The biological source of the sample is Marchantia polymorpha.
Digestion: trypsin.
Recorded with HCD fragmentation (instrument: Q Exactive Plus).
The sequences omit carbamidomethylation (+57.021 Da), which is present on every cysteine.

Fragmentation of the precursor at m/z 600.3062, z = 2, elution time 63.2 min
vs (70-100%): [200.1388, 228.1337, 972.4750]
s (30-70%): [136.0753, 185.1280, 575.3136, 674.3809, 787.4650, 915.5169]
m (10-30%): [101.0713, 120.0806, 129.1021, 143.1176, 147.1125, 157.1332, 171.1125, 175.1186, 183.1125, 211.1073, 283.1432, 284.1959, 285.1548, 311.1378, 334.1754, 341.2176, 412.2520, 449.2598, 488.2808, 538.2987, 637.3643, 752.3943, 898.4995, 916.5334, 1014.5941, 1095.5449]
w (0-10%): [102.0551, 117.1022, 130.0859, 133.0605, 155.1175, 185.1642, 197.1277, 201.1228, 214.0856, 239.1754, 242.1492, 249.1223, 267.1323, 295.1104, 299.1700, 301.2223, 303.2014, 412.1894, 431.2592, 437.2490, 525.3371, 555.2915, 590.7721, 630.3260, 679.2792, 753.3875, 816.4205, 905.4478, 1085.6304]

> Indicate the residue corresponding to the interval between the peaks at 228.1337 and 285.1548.
That is a gap of 57.0211, so it matches glycine (G) (residue mass 57.0215).

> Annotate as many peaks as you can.
972.4750,y8
200.1388,a2
228.1337,b2
136.0753,immonium Y
752.3943,y6
334.1754,int(LGY)
637.3643,y5
175.1186,y1
285.1548,b3
538.2987,y4
211.1073,b2-NH3
437.2490,y3

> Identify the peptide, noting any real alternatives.
NLGYDVTYVR
Probability: 99%
Competing matches: none
Another precursor seems to contribute: LAVQLVSGGAGVK/2 at m/z 599.86, with y1 147.1125, b2 185.1280, b3 284.1959, y3 303.2014, b4 412.2520, y5 431.2592, y6 488.2808, b5 525.3371, y7 575.3136, y8 674.3809, y9 787.4650, y10 915.5169, y11 1014.5941, y12 1085.6304